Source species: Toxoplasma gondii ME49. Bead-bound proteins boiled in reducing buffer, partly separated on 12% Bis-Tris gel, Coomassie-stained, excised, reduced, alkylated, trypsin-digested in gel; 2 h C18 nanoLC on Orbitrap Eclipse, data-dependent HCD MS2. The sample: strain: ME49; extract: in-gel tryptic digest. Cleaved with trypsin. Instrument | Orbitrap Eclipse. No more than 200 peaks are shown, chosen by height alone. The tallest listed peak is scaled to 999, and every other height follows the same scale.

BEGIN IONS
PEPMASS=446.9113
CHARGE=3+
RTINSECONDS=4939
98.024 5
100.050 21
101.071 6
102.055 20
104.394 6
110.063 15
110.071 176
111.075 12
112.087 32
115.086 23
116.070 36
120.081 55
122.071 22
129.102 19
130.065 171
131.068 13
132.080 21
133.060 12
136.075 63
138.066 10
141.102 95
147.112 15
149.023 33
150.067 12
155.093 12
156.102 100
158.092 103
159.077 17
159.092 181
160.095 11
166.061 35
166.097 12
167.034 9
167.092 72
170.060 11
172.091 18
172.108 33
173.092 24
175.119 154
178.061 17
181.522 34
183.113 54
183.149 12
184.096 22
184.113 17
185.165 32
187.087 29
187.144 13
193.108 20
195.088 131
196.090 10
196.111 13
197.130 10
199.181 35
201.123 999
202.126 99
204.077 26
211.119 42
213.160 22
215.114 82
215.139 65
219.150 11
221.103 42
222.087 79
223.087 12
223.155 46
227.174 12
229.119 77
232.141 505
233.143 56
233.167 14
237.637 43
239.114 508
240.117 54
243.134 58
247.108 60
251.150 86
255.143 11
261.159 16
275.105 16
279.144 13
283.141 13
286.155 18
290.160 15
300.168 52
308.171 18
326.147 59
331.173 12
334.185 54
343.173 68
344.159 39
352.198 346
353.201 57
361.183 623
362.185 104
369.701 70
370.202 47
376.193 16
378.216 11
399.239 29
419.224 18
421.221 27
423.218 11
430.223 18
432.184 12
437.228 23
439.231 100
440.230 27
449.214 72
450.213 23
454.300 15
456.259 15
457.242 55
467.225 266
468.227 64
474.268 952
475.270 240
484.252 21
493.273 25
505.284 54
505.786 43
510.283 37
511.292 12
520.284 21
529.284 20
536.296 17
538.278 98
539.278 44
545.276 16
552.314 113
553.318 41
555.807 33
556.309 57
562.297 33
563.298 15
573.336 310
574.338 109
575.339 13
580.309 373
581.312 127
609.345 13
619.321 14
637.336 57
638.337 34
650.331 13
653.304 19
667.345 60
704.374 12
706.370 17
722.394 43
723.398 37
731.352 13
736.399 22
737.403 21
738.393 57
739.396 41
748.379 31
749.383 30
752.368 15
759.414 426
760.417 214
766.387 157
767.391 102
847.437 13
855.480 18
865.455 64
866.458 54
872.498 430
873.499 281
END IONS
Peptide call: DITHLWVLEGR
Estimated confidence: firm
Mods: none
Monoisotopic mass: 1337.7092 Da
Precursor mass error: +2.2 ppm
Cleavages seen: 9 of 10
Protein: Elongation factor 2 family protein (TGME49_286080, S8GGS4)
Residues: 565-575
Order not fixed by the main ion series: D1-I2
Peak labels: 175.119 -> y1 +R, 232.141 -> y2 +G, 361.183 -> y3 +E, 474.268 -> y4 +L, 237.637 -> y4++, 573.336 -> y5 +V, 759.414 -> y6 +W, 872.498 -> y7 +L, 505.284 -> y8++ +H, 555.807 -> y9++ +T, 229.119 -> b2 +DI, 467.225 -> b4 +TH, 580.309 -> b5 +L, 766.387 -> b6 +W, 865.455 -> b7 +V, 158.092 -> y1-NH3, 215.114 -> y2-NH3, 343.173 -> y3-H2O, 344.159 -> y3-NH3, 172.091 -> y3-H2O++, 456.259 -> y4-H2O, 457.242 -> y4-NH3, 556.309 -> y5-NH3, 855.480 -> y7-NH3, 449.214 -> b4-H2O, 562.297 -> b5-H2O, 748.379 -> b6-H2O, 201.123 -> a2, 439.231 -> a4, 552.314 -> a5, 738.393 -> a6, 185.165 -> VL-CO internal, 187.144 -> IT-CO internal, 197.130 -> IT-H2O internal, 211.119 -> TH-CO internal, 213.160 -> VL internal, 215.139 -> IT internal, 221.103 -> TH-H2O internal, 223.155 -> HL-CO internal, 239.114 -> TH internal, 243.134 -> LE internal, 251.150 -> HL internal, 286.155 -> WV internal, 300.168 -> LW internal, 352.198 -> ITH internal, 399.239 -> LWV internal, 437.228 -> HLW internal, 536.296 -> HLWV internal, 538.278 -> THLW internal, 102.055 -> E immonium, 110.071 -> H immonium, 112.087 -> R-NH3 immonium, 159.092 -> W immonium, 111.075 -> H immonium M+1, 160.095 -> W immonium M+1, 202.126 -> a2 M+1, 233.143 -> y2 M+1, 240.117 -> TH internal M+1, 353.201 -> ITH internal M+1, 362.185 -> y3 M+1, 440.230 -> a4 M+1, 468.227 -> b4 M+1, 475.270 -> y4 M+1, 505.786 -> y8++ M+1, 539.278 -> THLW internal M+1, 553.318 -> a5 M+1, 563.298 -> b5-H2O M+1, 574.338 -> y5 M+1, 575.339 -> y5 M+2, 581.312 -> b5 M+1, 739.396 -> a6 M+1, 749.383 -> b6-H2O M+1, 760.417 -> y6 M+1, 767.391 -> b6 M+1, 866.458 -> b7 M+1, 873.499 -> y7 M+1